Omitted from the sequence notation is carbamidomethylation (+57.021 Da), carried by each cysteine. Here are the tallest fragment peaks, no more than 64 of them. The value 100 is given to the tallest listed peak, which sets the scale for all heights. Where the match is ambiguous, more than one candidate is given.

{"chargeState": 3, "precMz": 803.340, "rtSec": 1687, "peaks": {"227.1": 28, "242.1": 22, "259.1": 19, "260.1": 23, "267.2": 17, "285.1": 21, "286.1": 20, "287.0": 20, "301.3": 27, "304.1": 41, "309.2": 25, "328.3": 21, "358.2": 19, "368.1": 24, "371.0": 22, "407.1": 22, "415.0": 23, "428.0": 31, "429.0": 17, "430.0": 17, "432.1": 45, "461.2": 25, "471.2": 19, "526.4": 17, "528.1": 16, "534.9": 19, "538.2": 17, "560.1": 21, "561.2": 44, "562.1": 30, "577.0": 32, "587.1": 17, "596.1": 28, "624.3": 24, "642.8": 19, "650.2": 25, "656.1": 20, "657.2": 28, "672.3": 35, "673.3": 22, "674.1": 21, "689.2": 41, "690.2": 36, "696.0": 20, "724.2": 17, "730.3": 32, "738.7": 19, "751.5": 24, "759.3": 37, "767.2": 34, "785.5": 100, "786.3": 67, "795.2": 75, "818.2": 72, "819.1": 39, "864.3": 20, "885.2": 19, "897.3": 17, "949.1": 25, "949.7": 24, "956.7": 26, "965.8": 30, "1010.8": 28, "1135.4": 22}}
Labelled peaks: {"y2": 304.1, "y3": 432.1, "b5": 538.2, "y4": 561.2, "y5": 689.2, "b7": 724.2, "b13^2+": 730.3, "b8 or b14^2+": 795.2, "y6": 818.2, "y6 13C": 819.1, "b9-18": 864.3, "y8": 1135.4}
Hits:
1) IGETHEGASQM[Oxidation]DWMEQEQER with an M+1 precursor (very likely, 90%)
Formula: C97H147N29O39S2; Calculated monoisotopic mass: 2405.9852 Da; Share of listed intensity explained: 26%; Precursor neutral mass: 2406.998 Da (M+1 peak)

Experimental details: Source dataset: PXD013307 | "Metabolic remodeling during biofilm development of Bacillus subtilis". The sample material stems from Bacillus subtilis subsp. subtilis NCIB 3610 = ATCC 6051 = DSM 10. Sample conditions: strain: NCIB 3610; material: pellicle biofilm cells; time: 28 h. The protein sample was treated with trypsin for digestion. Precursor fragmentation: HCD. Fragments were measured at unit resolution, so match them within 0.5 m/z.